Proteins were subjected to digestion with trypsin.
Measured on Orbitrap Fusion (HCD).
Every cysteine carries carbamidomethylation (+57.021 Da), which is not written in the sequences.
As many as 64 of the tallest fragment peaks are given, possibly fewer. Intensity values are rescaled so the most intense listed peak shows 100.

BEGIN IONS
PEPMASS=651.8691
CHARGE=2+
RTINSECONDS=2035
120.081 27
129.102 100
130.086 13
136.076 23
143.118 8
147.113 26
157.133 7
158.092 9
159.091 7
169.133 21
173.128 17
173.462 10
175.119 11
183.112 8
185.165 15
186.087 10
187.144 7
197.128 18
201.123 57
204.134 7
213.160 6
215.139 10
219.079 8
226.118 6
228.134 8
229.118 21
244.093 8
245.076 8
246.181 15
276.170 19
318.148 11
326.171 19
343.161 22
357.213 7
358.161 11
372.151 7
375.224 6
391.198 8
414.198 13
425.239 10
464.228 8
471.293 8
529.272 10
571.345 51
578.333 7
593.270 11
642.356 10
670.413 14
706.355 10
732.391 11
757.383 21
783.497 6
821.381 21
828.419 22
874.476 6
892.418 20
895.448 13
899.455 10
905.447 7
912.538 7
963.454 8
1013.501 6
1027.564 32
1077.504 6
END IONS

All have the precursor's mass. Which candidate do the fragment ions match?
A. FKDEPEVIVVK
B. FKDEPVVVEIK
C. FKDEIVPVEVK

Option C. Match counts for b and y ions: 9 for A, 7 for B and 12 for C.

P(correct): 99%
Peak annotations: 120.081: imm. F; 129.102: y1-H2O; 130.086: y1-NH3; 147.113: y1; 246.181: y2; 276.170: b2; 326.171: int PVE; 357.213: y3-H2O; 358.161: int DEI; 375.224: y3; 391.198: b3; 425.239: int VPVE; 571.345: y5; 578.333: y10++; 670.413: y6; 732.391: b6; 783.497: y7; 912.538: y8; 1027.564: y9